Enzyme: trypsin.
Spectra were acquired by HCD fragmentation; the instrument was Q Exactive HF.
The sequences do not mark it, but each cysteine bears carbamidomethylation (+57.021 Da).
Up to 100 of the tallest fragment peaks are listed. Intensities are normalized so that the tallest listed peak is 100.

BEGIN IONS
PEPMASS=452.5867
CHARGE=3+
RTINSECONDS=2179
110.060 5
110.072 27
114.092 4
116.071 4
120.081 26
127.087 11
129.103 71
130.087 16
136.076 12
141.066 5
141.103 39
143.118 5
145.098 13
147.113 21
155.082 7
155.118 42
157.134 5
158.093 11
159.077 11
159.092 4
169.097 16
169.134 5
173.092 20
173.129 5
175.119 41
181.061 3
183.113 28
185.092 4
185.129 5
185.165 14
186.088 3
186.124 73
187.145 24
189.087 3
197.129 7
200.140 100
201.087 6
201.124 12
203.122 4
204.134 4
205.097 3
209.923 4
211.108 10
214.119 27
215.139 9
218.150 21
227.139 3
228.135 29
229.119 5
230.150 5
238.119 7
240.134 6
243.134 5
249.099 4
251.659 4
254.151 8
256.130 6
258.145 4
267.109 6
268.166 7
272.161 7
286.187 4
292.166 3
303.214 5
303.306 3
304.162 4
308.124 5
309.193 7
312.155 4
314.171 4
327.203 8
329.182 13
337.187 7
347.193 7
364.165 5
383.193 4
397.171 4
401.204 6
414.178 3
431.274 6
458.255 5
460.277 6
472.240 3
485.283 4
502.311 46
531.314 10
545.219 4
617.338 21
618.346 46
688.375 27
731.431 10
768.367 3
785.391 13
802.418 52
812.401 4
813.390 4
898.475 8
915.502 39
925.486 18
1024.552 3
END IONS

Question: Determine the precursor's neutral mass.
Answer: 1354.738 Da = 3 × (m/z − 1.00728).

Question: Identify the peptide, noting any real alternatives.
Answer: NINVLNADAQKR, 99%

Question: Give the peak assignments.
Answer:
- y1, 175.12
- y2, 303.21
- y3, 431.27
- y4, 502.31
- y4^2, 251.66
- y5, 617.34
- y6, 688.38
- y7, 802.42
- y8, 915.50
- y8^2, 458.26
- b2, 228.14
- y1-NH3, 158.09
- y2-NH3, 286.19
- y4-NH3, 485.28
- y7-NH3, 785.39
- y8-NH3, 898.48
- b2-NH3, 211.11
- a2, 200.14
- int. INV, 327.20
Apparently also in the isolation window: ATISALEAK/2 at m/z 452.26, with y1 147.11, b2 173.09, y2 218.15, y3 347.19, y4 460.28, y5 531.31, y6 618.35, y7 731.43